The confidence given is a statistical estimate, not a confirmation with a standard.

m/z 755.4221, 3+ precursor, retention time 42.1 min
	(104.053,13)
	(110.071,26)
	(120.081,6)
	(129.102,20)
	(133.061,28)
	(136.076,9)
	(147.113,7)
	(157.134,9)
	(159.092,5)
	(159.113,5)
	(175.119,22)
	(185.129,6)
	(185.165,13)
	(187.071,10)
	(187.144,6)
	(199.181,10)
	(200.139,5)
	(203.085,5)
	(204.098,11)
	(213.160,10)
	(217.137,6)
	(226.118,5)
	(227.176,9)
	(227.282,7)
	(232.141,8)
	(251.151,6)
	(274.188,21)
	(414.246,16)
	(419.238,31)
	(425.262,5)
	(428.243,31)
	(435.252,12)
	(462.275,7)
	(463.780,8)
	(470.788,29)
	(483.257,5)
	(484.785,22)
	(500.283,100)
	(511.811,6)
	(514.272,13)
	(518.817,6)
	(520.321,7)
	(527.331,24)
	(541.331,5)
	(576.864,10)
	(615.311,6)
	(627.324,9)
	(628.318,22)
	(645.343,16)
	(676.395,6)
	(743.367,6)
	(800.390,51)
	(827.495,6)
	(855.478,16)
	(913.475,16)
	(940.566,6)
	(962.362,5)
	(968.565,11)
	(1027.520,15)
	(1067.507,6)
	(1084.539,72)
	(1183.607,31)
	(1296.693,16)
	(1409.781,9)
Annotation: 175.119 [y1 +R]; 274.188 [y2 +V]; 500.283 [y4 +PE]; 615.311 [y5 +D]; 743.367 [y6 +Q]; 800.390 [y7 +G]; 913.475 [y8 +L]; 1027.520 [y9 +N]; 1084.539 [y10 +G]; 1183.607 [y11 +V]; 1296.693 [y12 +L]; 1409.781 [y13 +I]; 514.272 [b5]; 628.318 [b6 +N]; 855.478 [b8 +KV]; 428.243 [b8^2]; 968.565 [b9 +I]; 484.785 [b9^2]; 541.331 [b10^2 +L]; 676.395 [b13^2 +VGN]; 483.257 [y4-NH3]; 1067.507 [y10-NH3]; 419.238 [b8-H2O^2]; 940.566 [a9]; 185.165 [int. VI-CO]; 199.181 [int. IL-CO]; 213.160 [int. VI]; 227.176 [int. IL]
Sequences that fit: {"(+43.01)-ASRGVNKVILVGNLGQDPEVR": "85%"}
Elemental formula: C96H166N32O31
Calculated mass: 2263.2397 Da
Bond coverage: 14 of 20

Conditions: Peptides were produced with trypsin as the protease. The peptide ions were fragmented by HCD.